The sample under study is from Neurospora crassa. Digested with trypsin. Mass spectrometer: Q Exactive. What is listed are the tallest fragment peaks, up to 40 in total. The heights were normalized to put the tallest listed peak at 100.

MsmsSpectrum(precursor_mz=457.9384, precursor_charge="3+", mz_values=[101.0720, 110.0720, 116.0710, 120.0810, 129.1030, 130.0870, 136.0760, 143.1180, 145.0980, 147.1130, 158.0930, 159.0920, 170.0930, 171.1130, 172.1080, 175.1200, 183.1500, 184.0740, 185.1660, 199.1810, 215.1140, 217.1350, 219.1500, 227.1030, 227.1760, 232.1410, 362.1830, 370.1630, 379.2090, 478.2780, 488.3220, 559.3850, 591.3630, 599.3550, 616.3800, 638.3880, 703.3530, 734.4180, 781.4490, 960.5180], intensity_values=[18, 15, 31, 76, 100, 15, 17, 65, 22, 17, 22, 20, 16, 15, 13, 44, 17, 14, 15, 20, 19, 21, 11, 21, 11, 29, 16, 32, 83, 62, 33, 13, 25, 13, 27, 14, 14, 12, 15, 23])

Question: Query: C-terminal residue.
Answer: Arginine, R.

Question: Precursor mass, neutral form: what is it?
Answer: In daltons, 1370.793, from (m/z − 1.00728) × 3.

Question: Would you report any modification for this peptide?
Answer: Yes, modified as follows: methylation on E7.

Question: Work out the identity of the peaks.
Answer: immonium F at 120.0810, a2 at 143.1180, y1-NH3 at 158.0930, b2 at 171.1130, y1 at 175.1200, internal-LL-CO at 199.1810, y2-NH3 at 215.1140, internal-PE at 227.1030, internal-LL at 227.1760, y2 at 232.1410, y3-NH3 at 362.1830, internal-PEE[Methyl] at 370.1630, y3 at 379.2090, y4 at 478.2780, y5 at 591.3630, b11^2 at 599.3550, b6 at 638.3880, y6 at 734.4180, b7 at 781.4490, y8 at 960.5180

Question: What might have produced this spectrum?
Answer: GLLKPEE[Methyl]LVFGR
Confidence in the match: highly likely
Could also be: nothing close

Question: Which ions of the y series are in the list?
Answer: y1, y2, y3, y4, y5, y6 and y8.